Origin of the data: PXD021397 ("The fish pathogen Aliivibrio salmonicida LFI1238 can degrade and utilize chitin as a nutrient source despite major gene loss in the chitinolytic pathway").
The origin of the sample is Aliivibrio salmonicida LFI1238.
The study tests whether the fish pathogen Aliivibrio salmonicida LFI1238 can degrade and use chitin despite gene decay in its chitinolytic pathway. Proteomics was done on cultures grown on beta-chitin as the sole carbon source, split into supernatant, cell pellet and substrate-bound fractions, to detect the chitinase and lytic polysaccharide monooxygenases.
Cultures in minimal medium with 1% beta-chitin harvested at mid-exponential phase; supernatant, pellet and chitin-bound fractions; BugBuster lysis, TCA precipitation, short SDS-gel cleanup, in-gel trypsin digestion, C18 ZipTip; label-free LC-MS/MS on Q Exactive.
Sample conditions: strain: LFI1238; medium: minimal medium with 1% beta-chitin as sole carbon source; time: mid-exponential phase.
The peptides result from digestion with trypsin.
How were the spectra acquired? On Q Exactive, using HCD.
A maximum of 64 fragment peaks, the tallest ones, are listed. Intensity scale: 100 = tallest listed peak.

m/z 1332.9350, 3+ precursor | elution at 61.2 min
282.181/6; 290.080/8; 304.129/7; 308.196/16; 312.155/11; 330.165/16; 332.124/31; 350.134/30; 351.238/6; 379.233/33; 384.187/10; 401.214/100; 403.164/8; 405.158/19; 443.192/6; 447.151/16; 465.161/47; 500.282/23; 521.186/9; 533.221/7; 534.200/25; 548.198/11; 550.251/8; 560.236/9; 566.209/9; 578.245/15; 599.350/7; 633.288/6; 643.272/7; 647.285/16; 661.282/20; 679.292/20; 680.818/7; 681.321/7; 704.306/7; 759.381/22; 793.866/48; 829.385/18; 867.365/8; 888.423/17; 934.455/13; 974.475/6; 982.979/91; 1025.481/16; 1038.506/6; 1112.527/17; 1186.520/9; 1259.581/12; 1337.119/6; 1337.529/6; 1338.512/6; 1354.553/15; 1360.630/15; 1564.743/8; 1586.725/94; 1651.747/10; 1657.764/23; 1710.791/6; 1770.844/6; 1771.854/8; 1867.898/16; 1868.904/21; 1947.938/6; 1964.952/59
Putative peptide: DSFDLTPFC(+57.02)ELGYNMNQPPLAPETFSHEC(+57.02)VVPER (0.99)
PTMs: carbamidomethylation on C9 and carbamidomethylation on C29 | Monoisotopic mass: 3995.7805 Da | Intensity explained: 86% | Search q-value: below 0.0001 | Source protein: GlcNAc-binding protein A (gbpA, B6EQB6) | Protein positions: 145-178 | Residues the ladder does not order: D1-F3, P7-Q17, P22-E23, F25-S26, P32-R34
Assignments: 401.214 y3+ +PER, 500.282 y4+ +V, 599.350 y5+ +V, 759.381 y6+ +C(+57.02), 888.423 y7+ +E, 1025.481 y8+ +H, 1259.581 y10+ +FS, 1360.630 y11+ +T, 680.818 y11++, 1586.725 y13+ +PE, 793.866 y13++, 1657.764 y14+ +A, 829.385 y14++, 1770.844 y15+ +L, 1867.898 y16+ +P, 934.455 y16++, 1964.952 y17+ +P, 982.979 y17++, 350.134 b3+ +DSF, 465.161 b4+ +D, 578.245 b5+ +L, 679.292 b6+ +T, 384.187 y3-NH3+, 1947.938 y17-NH3+, 974.475 y17-NH3++, 332.124 b3-H2O+, 447.151 b4-H2O+, 560.236 b5-H2O+, 661.282 b6-H2O+, 550.251 a5+, 282.181 PLA internal, 290.080 C(+57.02)E internal, 308.196 PPL internal, 312.155 DLT-H2O internal, 330.165 DLT internal, 379.233 PPLA internal, 403.164 C(+57.02)EL internal, 405.158 PFC(+57.02) internal, 534.200 PFC(+57.02)E internal, 647.285 PFC(+57.02)EL internal, 704.306 PFC(+57.02)ELG internal, 681.321 y11++ iso1, 1771.854 y15+ iso1, 1868.904 y16+ iso1